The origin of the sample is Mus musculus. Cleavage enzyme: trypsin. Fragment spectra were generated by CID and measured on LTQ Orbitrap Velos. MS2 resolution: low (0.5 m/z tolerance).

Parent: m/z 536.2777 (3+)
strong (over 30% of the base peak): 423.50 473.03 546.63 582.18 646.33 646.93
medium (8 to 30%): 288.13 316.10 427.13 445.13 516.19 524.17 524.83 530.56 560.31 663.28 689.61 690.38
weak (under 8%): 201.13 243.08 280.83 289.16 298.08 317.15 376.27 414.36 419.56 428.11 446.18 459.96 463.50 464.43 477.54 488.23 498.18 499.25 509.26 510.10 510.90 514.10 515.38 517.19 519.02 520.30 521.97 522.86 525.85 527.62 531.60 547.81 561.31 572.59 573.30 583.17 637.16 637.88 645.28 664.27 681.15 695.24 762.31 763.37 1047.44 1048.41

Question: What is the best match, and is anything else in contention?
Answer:
- C[Nethylmaleimide]SEAFVREPSK[TMT6plex] (near certain, 99%)

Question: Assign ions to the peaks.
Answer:
201.13: a1
288.13: a2
298.08: b2-H2O
316.10: b2
376.27: y1
423.50: y5²⁺
427.13: b3-H2O
445.13: b3
446.18: b3 isotope
473.03: y6²⁺
488.23: a4
498.18: b4-H2O
516.19: b4
517.19: b4 isotope
524.17: b8²⁺
530.56: precursor-H2O³⁺
546.63: y7²⁺
560.31: y3
561.31: y3 isotope
582.18: y8²⁺
645.28: b5-H2O
646.33: y9²⁺
663.28: b5
664.27: b5 isotope
689.61: y4 or y10²⁺
762.31: b6
1047.44: b8

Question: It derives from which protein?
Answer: Carnitine O-palmitoyltransferase 2, mitochondrial (Cpt2, P52825), residues 512 to 522.

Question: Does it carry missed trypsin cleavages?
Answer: The peptide has 1, after R7.

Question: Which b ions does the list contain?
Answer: b2, b3, b4, b5, b6 and b8.